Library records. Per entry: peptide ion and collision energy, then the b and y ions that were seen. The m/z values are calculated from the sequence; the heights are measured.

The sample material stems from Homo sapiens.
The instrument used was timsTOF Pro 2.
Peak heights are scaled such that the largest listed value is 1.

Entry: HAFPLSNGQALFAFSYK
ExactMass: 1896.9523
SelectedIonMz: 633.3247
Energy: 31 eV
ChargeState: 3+
masses: [946.50, 412.71, 384.20, 566.30, 544.28, 615.31, 568.80, 824.40, 767.38, 952.46, 1023.50, 566.31, 1074.56, 356.17, 762.38, 875.47, 453.22, 653.34]
heights: [1.000, 0.992, 0.907, 0.890, 0.805, 0.780, 0.771, 0.754, 0.704, 0.669, 0.636, 0.627, 0.619, 0.593, 0.534, 0.534, 0.517, 0.458]
annotation: ["y8", "b8^2", "b7^2", "y10^2", "y4", "y5", "b11^2", "b8", "b7", "b9", "b10", "b5", "y9", "b3", "y6", "y7", "b4", "b6"]

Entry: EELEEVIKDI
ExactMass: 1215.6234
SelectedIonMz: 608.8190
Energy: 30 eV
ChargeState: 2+
masses: [587.38, 372.18, 845.46, 1085.54, 375.22, 958.55, 970.51, 259.09, 488.31, 842.41, 716.42]
heights: [1.000, 0.844, 0.763, 0.726, 0.659, 0.637, 0.593, 0.578, 0.563, 0.452, 0.393]
annotation: ["y5", "b3", "y7", "b9", "y3", "y8", "b8", "b2", "y4", "b7", "y6"]

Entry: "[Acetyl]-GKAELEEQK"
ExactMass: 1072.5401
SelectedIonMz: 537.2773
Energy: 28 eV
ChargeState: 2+
masses: [533.26, 646.34, 974.52, 428.21, 775.38, 846.42, 404.21, 927.44, 275.17]
heights: [1.000, 0.803, 0.671, 0.649, 0.621, 0.562, 0.460, 0.328, 0.066]
annotation: ["y4", "y5", "y8", "b4", "y6", "y7", "y3", "b8", "y2"]

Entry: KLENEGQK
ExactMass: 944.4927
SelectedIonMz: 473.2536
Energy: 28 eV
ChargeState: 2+
masses: [704.32, 575.28, 817.41, 799.39, 275.17, 371.23]
heights: [1.000, 0.874, 0.823, 0.506, 0.462, 0.418]
annotation: ["y6", "y5", "y7", "b7", "y2", "b3"]

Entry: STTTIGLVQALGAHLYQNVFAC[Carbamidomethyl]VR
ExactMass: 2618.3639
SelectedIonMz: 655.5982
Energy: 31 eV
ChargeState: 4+
masses: [652.32, 767.88, 326.67, 973.51, 751.39, 859.94, 1030.05, 703.85, 505.26, 901.50, 1058.56, 923.97, 824.42, 993.49, 561.29, 290.13, 972.54, 674.37, 1156.56, 1115.10, 1269.64, 865.43]
heights: [1.000, 0.404, 0.380, 0.367, 0.360, 0.354, 0.344, 0.333, 0.327, 0.327, 0.327, 0.320, 0.313, 0.306, 0.276, 0.273, 0.222, 0.205, 0.189, 0.172, 0.111, 0.091]
annotation: ["y5", "y13^2", "y5^2", "y17^2", "y6", "y15^2", "y18^2", "y11^2", "y4", "b9", "y19^2", "y16^2", "y14^2", "y8", "b6", "b3", "b10", "b7", "y9", "y20^2", "y10", "y7"]

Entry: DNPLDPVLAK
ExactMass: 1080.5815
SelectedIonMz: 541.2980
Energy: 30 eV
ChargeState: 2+
masses: [440.21, 852.52, 331.23, 642.38, 527.36, 755.47]
heights: [1.000, 0.887, 0.750, 0.548, 0.476, 0.153]
annotation: ["b4", "y8", "y3", "y6", "y5", "y7"]

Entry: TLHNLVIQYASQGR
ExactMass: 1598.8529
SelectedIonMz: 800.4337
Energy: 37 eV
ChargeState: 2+
masses: [579.32, 466.24, 447.23, 352.20, 1134.63, 809.39, 1385.73, 791.48, 1021.54, 922.47, 518.27, 919.54, 1248.67]
heights: [1.000, 0.889, 0.819, 0.722, 0.681, 0.646, 0.389, 0.382, 0.347, 0.312, 0.236, 0.229, 0.167]
annotation: ["b5", "b4", "y4", "b3", "y10", "y7", "y12", "b7", "y9", "y8", "y5", "b8", "y11"]

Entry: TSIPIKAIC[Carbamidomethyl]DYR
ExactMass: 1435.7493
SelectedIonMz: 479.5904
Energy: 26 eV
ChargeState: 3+
masses: [624.84, 568.30, 668.36, 519.77, 925.46, 463.23, 1135.59, 1038.54]
heights: [1.000, 0.768, 0.757, 0.584, 0.584, 0.579, 0.411, 0.395]
annotation: ["y10^2", "y9^2", "y11^2", "y8^2", "y7", "y7^2", "y9", "y8"]

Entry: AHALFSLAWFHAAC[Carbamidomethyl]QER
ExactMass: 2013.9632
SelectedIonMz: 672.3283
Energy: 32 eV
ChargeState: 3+
masses: [638.29, 903.94, 602.77, 663.29, 209.10, 280.14, 393.22, 868.42, 540.29, 436.20, 734.33, 972.47, 811.45, 997.53, 1204.53, 641.33, 871.38, 592.25, 1018.45, 1144.59, 738.35]
heights: [1.000, 0.882, 0.764, 0.745, 0.733, 0.721, 0.721, 0.615, 0.590, 0.584, 0.578, 0.559, 0.503, 0.497, 0.466, 0.422, 0.342, 0.304, 0.193, 0.174, 0.161]
annotation: ["y10^2", "y15^2", "y9^2", "y5", "b2", "b3", "b4", "y14^2", "b5", "y7^2", "y6", "y16^2", "b8", "b9", "y9", "b11^2", "y7", "y4", "y8", "b10", "y12^2"]

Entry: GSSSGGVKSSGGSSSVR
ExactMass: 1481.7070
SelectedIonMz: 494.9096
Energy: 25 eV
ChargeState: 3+
masses: [626.32, 582.80, 554.29, 476.25, 669.83, 535.28, 448.25, 823.39, 649.33, 1251.63, 747.36, 736.36, 951.49]
heights: [1.000, 0.929, 0.803, 0.788, 0.693, 0.669, 0.543, 0.520, 0.465, 0.465, 0.425, 0.354, 0.071]
annotation: ["y14^2", "y13^2", "y12^2", "y10^2", "y15^2", "y5", "y4", "y9", "y7", "y14", "b9", "y8", "y10"]

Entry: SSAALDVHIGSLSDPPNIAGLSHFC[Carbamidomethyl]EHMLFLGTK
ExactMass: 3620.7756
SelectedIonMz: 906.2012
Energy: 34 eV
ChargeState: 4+
masses: [576.31, 677.34, 725.86, 1086.54, 774.39, 545.26, 1236.10, 781.38, 1135.07, 803.88, 894.47, 430.23, 1353.66, 946.52]
heights: [1.000, 0.831, 0.545, 0.343, 0.339, 0.306, 0.260, 0.252, 0.248, 0.244, 0.231, 0.165, 0.165, 0.050]
annotation: ["b12^2", "b14^2", "b15^2", "y19^2", "b16^2", "b6", "y22^2", "b8", "y20^2", "y13^2", "b9", "b5", "b14", "y8"]

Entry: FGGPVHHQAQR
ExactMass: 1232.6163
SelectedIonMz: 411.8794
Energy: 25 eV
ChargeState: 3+
masses: [515.27, 543.78, 502.27, 639.33, 388.70, 486.76, 438.23, 875.46, 595.30, 776.39, 374.21]
heights: [1.000, 0.937, 0.811, 0.797, 0.741, 0.469, 0.455, 0.455, 0.448, 0.371, 0.182]
annotation: ["y9^2", "y10^2", "y4", "y5", "y6^2", "y8^2", "y7^2", "y7", "b6", "y6", "y3"]

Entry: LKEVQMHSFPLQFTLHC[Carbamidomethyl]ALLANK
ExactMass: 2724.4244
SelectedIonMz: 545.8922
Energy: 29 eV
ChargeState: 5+
masses: [655.85, 599.31, 477.25, 550.78, 644.35, 629.40, 789.43, 520.29, 570.81, 332.19, 926.49, 1100.56, 463.75]
heights: [1.000, 0.971, 0.786, 0.779, 0.779, 0.750, 0.643, 0.614, 0.564, 0.471, 0.443, 0.414, 0.179]
annotation: ["b11^2", "b10^2", "b8^2", "b9^2", "y11^2", "y6", "y7", "y9^2", "y10^2", "y3", "y8", "b9", "y8^2"]

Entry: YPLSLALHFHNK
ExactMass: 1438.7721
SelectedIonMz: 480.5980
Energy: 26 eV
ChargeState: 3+
masses: [638.86, 645.36, 545.28, 979.55, 682.34, 533.79, 866.46, 795.43, 590.32, 590.34]
heights: [1.000, 0.813, 0.780, 0.687, 0.661, 0.619, 0.534, 0.483, 0.475, 0.093]
annotation: ["y11^2", "b6", "y4", "y8", "y5", "y9^2", "y7", "y6", "b10^2", "y10^2"]